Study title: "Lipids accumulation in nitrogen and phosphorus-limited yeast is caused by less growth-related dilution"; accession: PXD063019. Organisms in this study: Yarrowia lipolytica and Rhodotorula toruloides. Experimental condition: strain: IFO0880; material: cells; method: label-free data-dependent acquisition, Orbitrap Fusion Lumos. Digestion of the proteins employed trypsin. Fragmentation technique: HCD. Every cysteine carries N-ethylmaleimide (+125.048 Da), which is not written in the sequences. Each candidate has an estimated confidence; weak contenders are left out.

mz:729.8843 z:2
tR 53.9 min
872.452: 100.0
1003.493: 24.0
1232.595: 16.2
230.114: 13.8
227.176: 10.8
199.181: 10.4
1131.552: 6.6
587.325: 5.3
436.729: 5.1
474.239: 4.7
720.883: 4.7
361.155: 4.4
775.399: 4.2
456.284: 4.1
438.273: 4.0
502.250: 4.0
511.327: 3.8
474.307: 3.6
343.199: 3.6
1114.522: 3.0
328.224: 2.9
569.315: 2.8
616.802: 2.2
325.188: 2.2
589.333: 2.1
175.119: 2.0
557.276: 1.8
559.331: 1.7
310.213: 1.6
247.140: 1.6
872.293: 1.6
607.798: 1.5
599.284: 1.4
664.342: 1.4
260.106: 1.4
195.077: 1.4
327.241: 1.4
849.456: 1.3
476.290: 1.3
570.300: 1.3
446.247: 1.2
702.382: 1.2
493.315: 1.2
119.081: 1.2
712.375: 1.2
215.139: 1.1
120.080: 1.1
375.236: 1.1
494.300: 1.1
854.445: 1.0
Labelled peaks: 175.119 y1 | 199.181 a2 | 215.139 internal LT | 227.176 b2 | 230.114 internal TQ | 260.106 internal QM | 310.213 b3-H2O | 325.188 internal LTQ-H2O | 328.224 b3 | 343.199 internal LTQ | 361.155 internal TQM | 375.236 y3 | 436.729 y8++ | 438.273 b4-H2O | 456.284 b4 | 474.239 internal LTQM | 474.307 y4 | 502.250 y9++ | 557.276 y10-H2O++ | 559.331 a5 | 569.315 b5-H2O | 570.300 b5-NH3 | 587.325 b5 | 589.333 y5 | 607.798 y11-H2O++ | 616.802 y11++ | 664.342 y12-H2O++ | 720.883 precursor-H2O++ | 775.399 y7 | 854.445 y8-H2O | 872.452 y8 | 1003.493 y9 | 1114.522 y10-NH3 | 1131.552 y10 | 1232.595 y11
Assignment: ILTQMPGEDVTVR
Match confidence: 0.99
Molecular formula: C62H107N17O21S
Error: -0.5 ppm
Explained intensity: 92%
Bond coverage: 9 of 12
Observed mass: 1457.754 Da
Residues whose order the peaks leave open: G7-E8, T11-V12